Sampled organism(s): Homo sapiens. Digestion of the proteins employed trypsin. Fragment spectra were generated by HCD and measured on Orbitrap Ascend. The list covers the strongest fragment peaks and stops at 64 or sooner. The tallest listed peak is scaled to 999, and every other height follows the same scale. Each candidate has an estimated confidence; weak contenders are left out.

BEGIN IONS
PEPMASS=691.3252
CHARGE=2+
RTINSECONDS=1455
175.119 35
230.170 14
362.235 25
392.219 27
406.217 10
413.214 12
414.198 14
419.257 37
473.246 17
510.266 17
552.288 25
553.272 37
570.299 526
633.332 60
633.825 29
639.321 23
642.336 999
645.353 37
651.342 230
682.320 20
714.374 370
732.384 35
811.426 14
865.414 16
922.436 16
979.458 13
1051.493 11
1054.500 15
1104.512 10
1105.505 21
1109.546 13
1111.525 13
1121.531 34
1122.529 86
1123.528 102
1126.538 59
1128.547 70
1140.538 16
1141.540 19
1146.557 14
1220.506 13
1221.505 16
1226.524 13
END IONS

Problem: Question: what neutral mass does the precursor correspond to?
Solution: (m/z − 1.00728) × 2 = 1380.636 Da.

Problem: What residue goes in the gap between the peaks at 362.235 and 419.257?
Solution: Observed difference: 57.022. Matching residue: glycine (G). Residue mass: 57.021.

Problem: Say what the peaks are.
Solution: y1 +R 175.119, y4 +PSN 473.246, y5 +P 570.299, b1 +(+304.21)-G 362.235, b2 +G 419.257, b4 +PE 645.353, y5-18 552.288, y5-17 553.272, y6-98 639.321, y8-98 865.414, y9-98 922.436, b5-98 714.374, b6-98 811.426, b9-98 1109.546, parent-98^2 642.336, parent-18^2 682.320

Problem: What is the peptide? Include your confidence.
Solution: {"(+304.21)-GGPES(+79.97)PPSNR": 0.99}

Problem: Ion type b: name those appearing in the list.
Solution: b1, b2 and b4.

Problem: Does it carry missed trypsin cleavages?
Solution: No missed sites.